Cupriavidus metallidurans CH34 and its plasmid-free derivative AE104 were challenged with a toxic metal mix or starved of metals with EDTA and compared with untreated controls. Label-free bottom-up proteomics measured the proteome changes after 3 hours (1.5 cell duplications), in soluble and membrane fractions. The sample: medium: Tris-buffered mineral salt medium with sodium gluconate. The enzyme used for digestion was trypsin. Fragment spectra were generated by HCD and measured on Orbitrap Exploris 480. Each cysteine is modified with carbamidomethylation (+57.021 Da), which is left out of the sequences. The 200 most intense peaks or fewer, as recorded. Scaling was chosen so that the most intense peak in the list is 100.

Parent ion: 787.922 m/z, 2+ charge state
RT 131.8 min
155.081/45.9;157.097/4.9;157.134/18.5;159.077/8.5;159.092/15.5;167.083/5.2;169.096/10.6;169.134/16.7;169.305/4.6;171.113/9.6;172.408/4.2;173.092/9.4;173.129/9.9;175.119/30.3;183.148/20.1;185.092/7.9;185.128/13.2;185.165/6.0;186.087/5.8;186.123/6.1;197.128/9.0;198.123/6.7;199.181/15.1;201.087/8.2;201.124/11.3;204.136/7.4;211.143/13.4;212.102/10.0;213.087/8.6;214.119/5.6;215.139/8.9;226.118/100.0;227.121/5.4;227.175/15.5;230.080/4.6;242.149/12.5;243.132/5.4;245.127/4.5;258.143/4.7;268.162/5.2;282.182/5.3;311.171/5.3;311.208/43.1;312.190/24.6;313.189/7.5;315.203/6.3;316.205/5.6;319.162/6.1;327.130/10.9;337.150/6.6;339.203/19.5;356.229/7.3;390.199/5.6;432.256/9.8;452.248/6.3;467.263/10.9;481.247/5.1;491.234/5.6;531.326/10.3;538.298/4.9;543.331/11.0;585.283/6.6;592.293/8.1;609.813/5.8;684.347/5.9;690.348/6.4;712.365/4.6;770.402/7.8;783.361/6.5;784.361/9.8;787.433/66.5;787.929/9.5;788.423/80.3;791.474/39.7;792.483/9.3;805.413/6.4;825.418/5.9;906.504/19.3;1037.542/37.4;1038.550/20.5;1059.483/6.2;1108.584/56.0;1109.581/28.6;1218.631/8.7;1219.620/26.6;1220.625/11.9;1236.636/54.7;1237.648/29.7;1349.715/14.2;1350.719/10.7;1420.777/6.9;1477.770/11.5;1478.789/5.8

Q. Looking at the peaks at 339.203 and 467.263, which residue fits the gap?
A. gap=128.060; residue=glutamine (Q); residue mass=128.059

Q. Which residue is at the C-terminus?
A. It is arginine (R).

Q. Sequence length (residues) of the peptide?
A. 15 residues in total.

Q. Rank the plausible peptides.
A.
1. PGAIQAMDFLVTGVR (very high)

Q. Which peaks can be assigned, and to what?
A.
- b(3)+, 226.118
- y(10)+, 1108.584
- y(11)+, 1236.636
- b(2)+, 155.081
- a(4)+, 311.208
- y(7)+, 791.474
- y(9)+, 1037.542
- y(1)+, 175.119
- y(11)+ 13C, 1237.648
- y(10)+ 13C, 1109.581
- y(11)-NH3+, 1219.620
- y(9)+ 13C, 1038.550
- b(4)+, 339.203
- y(8)+, 906.504
- internal-AI-CO, 157.134
- y(12)+, 1349.715
- internal-AI, 185.128
- internal-IQ, 242.149
- y(11)-NH3+ 13C, 1220.625
- y(14)+, 1477.770
- internal-VT, 201.124
- b(5)+, 467.263
- y(12)+ 13C, 1350.719
- y(5)+, 531.326
- internal-VT-CO, 173.129
- b(8)+, 784.361
- y(4)+, 432.256
- y(7)+ 13C, 792.483
- y(11)-H2O+, 1218.631
- internal-TG, 159.077
- internal-AIQ, 313.189
- y(13)+, 1420.777
- a(3)+, 198.123
- y(11)-H2O++, 609.813
- b(3)+ 13C, 227.121
- internal-GV, 157.097
- b(6)+, 538.298
- internal-VTG, 258.143

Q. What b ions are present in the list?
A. b2, b3, b4, b5, b6 and b8.

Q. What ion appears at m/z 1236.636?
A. At m/z 1236.636 the ion is y(11)+, which denotes the last 11 residues (QAMDFLVTGVR), charge 1+.